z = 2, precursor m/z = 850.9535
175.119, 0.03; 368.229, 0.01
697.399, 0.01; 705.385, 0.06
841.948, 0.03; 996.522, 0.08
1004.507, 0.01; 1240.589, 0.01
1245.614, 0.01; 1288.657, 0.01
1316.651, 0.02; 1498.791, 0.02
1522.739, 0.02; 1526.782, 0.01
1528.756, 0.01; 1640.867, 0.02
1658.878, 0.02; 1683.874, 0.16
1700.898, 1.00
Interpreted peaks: 175.119 (y1), 697.399 (y7), 996.522 (y11), 1240.589 (y13), 705.385 (b3), 1004.507 (b7), 1245.614 (b10), 1316.651 (b11), 1526.782 (b13), 368.229 (y3-NH3), 1288.657 (a11), 1498.791 (a13), 841.948 (precursor-H2O 2+), 1700.898 (precursor)
Putative peptide: (tmtpro)-REDGGGQPGSAPLR
Match probability: 90%
Chemical formula: C64[13C]7H118N22[15N]2O24
Cleavages seen: 6 of 13
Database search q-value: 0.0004
Protein: Plasminogen activator inhibitor 1 RNA-binding protein isoform X1 (SERBP1, A0A9F5MV49)
Protein positions: 117-130
Organism: Python bivittatus
Residues the ladder does not order: E2-D3, G4-Q7, P8-S10, P12-L13

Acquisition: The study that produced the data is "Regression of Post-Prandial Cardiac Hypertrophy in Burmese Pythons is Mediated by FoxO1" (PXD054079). The sample was sourced from Python bivittatus. Recorded for this sample: material: heart ventricle tissue; mixed: pooled feeding timepoints (TMT multiplex). Peptides were generated by digestion with trypsin. These spectra were measured on Q Exactive HF-X. Processing: isotope clusters collapsed and converted to charge 1; other peaks left as measured.